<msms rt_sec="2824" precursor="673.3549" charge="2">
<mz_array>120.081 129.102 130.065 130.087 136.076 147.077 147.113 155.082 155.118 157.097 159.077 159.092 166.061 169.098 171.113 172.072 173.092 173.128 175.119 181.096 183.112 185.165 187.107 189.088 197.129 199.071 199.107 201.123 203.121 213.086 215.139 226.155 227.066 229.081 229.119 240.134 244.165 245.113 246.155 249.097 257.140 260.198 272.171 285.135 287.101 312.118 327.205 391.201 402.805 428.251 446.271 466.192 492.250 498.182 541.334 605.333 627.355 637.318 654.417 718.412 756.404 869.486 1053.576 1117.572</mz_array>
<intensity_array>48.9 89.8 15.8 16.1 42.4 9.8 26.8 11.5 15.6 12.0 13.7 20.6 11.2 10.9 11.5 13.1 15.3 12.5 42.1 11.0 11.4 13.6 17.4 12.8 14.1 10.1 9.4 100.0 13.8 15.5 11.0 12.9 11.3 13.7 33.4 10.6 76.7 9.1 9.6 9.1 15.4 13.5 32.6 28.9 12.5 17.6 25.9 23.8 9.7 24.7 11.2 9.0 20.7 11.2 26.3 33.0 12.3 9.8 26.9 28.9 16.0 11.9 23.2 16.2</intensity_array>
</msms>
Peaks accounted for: 129.10 = y1-H2O, 130.09 = y1-NH3, 147.11 = y1, 201.12 = a2, 226.16 = y2-H2O, 229.12 = b2, 244.17 = y2, 287.10 = internal DGN, 327.21 = y3-CH4SO, 391.20 = y3, 428.25 = y4-CH4SO, 492.25 = y4, 498.18 = b5-NH3, 541.33 = y5-CH4SO, 605.33 = y5, 654.42 = y6-CH4SO, 718.41 = y6
Leading candidate: LDDGNLLLTM(ox)PK, 0.85; alternatively something else, 0.15
Modified residues: oxidation on M10; Molecular formula: C58H100N14O20S; Precursor error: -0.5 ppm; Intensity explained: 44%; Residues the ladder does not order: L1-D2, D3-L6

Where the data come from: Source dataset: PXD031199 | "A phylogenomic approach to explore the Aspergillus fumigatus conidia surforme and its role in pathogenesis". Experimental condition: material: conidial surface peptides (trypsin shaving); medium: potato dextrose agar. Protease for the digest: trypsin. For these measurements the instrument was Q Exactive HF.